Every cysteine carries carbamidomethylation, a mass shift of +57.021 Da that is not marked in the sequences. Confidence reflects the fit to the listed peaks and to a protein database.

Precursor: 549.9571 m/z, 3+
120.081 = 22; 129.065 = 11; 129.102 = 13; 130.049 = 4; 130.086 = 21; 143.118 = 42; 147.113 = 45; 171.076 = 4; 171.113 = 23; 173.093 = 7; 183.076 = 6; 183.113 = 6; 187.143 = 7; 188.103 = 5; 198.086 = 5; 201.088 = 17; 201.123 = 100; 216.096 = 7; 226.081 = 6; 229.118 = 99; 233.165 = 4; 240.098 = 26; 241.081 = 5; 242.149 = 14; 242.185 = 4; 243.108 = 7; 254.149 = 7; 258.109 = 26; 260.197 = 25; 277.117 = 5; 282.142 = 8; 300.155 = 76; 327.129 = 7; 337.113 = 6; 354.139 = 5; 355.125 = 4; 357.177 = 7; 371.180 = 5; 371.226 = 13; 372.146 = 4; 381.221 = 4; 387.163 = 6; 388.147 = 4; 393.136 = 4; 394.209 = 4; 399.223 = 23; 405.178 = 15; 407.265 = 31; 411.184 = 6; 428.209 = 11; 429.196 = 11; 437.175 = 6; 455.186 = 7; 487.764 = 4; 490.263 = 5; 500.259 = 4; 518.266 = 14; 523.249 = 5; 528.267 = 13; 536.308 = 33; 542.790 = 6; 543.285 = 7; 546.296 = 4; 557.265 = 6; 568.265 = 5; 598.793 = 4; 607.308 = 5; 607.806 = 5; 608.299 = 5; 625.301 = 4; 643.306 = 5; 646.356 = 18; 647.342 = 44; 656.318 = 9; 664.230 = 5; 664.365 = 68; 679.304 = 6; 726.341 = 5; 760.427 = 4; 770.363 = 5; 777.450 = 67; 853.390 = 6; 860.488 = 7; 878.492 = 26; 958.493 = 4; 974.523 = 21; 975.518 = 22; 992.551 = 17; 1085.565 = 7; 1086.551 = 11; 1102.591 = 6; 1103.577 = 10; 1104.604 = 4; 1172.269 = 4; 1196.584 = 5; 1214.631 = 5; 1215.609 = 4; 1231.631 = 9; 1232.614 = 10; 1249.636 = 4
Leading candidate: VEAVEQNTLQEFLK, 99%
Modified residues: none; Monoisotopic mass: 1646.8516 Da; Precursor error: -1.3 ppm; Explained intensity: 79%; Precursor neutral mass: 1646.849 Da; Residues whose order the peaks leave open: V1-E2
Assignments:
| m/z | ion |
|---|---|
| 120.081 | immonium F |
| 129.102 | y1-H2O+ |
| 130.086 | y1-NH3+ |
| 143.118 | int(AV-CO) |
| 147.113 | y1+ |
| 171.113 | int(AV) |
| 173.093 | int(EA-CO) |
| 183.076 | int(EA-H2O) |
| 188.103 | int(NT-CO) |
| 198.086 | int(NT-H2O) |
| 201.088 | int(EA) |
| 201.123 | a2+ |
| 216.096 | int(NT) |
| 229.118 | b2+ |
| 240.098 | int(EQ-H2O) |
| 242.149 | int(LQ) |
| 242.185 | y2-H2O+ |
| 243.108 | int(QN) |
| 258.109 | int(EQ) |
| 260.197 | y2+ |
| 277.117 | int(EF) |
| 282.142 | b3-H2O+ |
| 300.155 | b3+ |
| 357.177 | int(VEQ) |
| 371.226 | a4+ |
| 387.163 | int(QEF-H2O) |
| 399.223 | b4+ |
| 405.178 | int(QEF) |
| 407.265 | y3+ |
| 429.196 | int(EAVE) |
| 487.764 | y8-H2O++ |
| 528.267 | b5+ |
| 536.308 | y4+ |
| 646.356 | y5-H2O+ |
| 647.342 | y5-NH3+ |
| 656.318 | b6+ |
| 664.365 | y5+ |
| 760.427 | y6-NH3+ |
| 770.363 | b7+ |
| 777.450 | y6+ |
| 860.488 | y7-H2O+ |
| 878.492 | y7+ |
| 974.523 | y8-H2O+ |
| 975.518 | y8-NH3+ |
| 1102.591 | y9-H2O+ |
| 1103.577 | y9-NH3+ |
| 1231.631 | y10-H2O+ |
| 1232.614 | y10-NH3+ |
| 1249.636 | y10+ |

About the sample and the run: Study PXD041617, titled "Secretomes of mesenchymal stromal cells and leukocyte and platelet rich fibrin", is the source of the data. The origin of the sample is Homo sapiens. The sample: material: L-PRF conditioned medium; extract: conditioned medium, 3 kDa ultrafiltration. The protein sample was treated with trypsin for digestion. Which instrument and fragmentation? LTQ Orbitrap Elite and HCD.